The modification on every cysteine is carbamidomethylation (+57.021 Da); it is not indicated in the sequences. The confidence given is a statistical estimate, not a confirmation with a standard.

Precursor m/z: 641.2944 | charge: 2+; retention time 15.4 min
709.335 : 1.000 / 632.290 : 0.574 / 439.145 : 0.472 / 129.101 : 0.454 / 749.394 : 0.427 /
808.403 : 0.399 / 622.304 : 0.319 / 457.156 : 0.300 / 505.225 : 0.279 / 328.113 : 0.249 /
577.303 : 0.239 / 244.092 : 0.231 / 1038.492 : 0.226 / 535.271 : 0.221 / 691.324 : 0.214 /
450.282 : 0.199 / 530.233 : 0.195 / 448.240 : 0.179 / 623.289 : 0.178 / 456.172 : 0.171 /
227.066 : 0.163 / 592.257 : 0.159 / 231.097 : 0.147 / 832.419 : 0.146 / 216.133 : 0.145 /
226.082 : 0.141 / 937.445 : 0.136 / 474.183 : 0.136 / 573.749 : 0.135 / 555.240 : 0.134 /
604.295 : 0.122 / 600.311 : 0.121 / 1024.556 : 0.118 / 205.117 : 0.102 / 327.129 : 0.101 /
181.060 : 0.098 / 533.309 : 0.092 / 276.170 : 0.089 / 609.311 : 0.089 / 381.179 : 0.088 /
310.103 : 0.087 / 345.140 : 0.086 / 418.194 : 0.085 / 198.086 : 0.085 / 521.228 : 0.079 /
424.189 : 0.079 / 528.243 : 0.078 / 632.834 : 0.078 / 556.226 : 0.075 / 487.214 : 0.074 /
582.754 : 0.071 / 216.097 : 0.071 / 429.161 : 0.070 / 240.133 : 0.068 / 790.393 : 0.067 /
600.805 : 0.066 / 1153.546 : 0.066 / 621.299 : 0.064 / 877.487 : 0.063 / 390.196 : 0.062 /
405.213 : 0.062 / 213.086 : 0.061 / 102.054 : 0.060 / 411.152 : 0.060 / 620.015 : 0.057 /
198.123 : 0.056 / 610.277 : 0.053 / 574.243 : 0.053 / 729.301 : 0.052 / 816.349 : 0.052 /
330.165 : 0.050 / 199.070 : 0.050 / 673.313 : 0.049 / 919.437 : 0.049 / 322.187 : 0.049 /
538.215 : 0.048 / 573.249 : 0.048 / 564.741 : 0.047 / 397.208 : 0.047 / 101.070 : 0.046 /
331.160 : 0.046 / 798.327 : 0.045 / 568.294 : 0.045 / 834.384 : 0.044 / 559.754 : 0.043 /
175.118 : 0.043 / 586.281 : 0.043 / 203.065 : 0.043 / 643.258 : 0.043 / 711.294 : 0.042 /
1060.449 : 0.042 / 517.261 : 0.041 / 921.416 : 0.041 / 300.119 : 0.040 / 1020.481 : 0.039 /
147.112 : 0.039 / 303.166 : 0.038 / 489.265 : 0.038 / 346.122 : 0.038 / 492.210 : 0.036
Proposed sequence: QDTEVSSSKDSV
P(correct): 0.99
Modified residues: none; Elemental formula: C50H84N14O25; Calculated monoisotopic mass: 1280.5732 Da; Precursor error: +0.8 ppm; Intensity explained: 57%; Backbone bonds with an ion: 9 of 11; Protein match: Sec-independent protein translocase protein TATA, chloroplastic (KIW84_030328, A0A9D5AZ57); Residues: 135-146; Taxon: Pisum sativum; Neutral mass: 1280.574 Da; Stretches of unproven order: Q1-D2, K9-D10
Annotated peaks: 101.07 a1, 102.05 immonium E, 198.12 int SK-H2O, 203.07 int DS, 205.12 y2, 213.09 int TE-H2O, 216.10 a2, 216.13 int SK, 226.08 b2-H2O, 227.07 b2-NH3, 231.10 int TE, 244.09 b2, 303.17 int SSK, 327.13 b3-H2O, 328.11 b3-NH3, 330.17 int TEV, 331.16 int SKD, 345.14 b3, 346.12 int DTE, 390.20 int SSSK, 418.19 int SSKD, 448.24 y4, 456.17 b4-H2O, 457.16 b4-NH3, 474.18 b4, 517.26 y5-H2O, 530.23 b10-H2O++, 535.27 y5, 555.24 b5-H2O, 556.23 b5-NH3, 573.25 b5, 573.75 b11-H2O++, 574.24 b11-NH3++, 582.75 b11++, 604.30 y6-H2O, 622.30 y6, 632.29 precursor-H2O++, 643.26 b6-NH3, 691.32 y7-H2O, 709.34 y7, 729.30 b7-H2O, 790.39 y8-H2O, 808.40 y8, 919.44 y9-H2O, 937.45 y9, 1020.48 y10-H2O, 1038.49 y10, 1060.45 b10-NH3

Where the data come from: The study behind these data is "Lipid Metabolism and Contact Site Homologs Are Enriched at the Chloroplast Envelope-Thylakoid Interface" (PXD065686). Sample: Lathyrus oleraceus. Sample conditions: material: chloroplast membrane fraction; extract: sucrose gradient membrane fraction, in-gel tryptic digest. Enzyme used for proteolysis: trypsin. Mass spectrometer used: Orbitrap Eclipse.